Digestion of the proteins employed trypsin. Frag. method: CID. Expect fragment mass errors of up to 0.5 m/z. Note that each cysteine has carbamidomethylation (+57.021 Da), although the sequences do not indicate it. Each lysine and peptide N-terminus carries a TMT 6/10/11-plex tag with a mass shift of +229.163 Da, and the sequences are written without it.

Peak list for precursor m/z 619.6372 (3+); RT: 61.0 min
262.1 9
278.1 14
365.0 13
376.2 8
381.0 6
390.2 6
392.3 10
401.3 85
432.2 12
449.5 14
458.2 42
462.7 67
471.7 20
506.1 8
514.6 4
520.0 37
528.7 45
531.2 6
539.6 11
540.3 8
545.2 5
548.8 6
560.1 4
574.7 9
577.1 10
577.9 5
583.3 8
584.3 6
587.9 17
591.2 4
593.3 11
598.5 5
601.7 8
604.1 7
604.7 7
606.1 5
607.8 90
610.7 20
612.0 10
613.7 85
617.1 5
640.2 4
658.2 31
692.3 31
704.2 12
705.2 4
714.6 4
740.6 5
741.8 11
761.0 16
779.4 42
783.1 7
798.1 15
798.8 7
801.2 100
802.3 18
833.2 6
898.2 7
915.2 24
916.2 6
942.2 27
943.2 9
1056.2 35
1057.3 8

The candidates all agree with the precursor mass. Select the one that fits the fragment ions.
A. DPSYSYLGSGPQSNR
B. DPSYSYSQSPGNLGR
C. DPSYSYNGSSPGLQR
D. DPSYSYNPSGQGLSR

D, peptide DPSYSYNPSGQGLSR. Per candidate, the matched b and y ions number 12 for A, 8 for B, 10 for C and 15 for D.

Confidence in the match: very strong
Identified fragments: [(262.1, "y2"), (401.3, "y8 2+"), (432.2, "y4"), (458.2, "y9 2+"), (471.7, "b6 2+"), (528.7, "b7 2+"), (539.6, "y10 2+"), (560.1, "y5"), (577.1, "b8 2+"), (583.3, "y11 2+"), (613.7, "precursor-H2O 3+"), (617.1, "y6"), (640.2, "b10-H2O 2+"), (692.3, "b4"), (704.2, "y7"), (705.2, "y7 isotope"), (741.8, "b12 2+"), (761.0, "b5-H2O"), (779.4, "b5"), (798.1, "b13 2+"), (801.2, "y8"), (802.3, "y8 isotope"), (898.2, "y9-NH3"), (915.2, "y9"), (916.2, "y9 isotope"), (942.2, "b6"), (943.2, "b6 isotope"), (1056.2, "b7"), (1057.3, "b7 isotope")]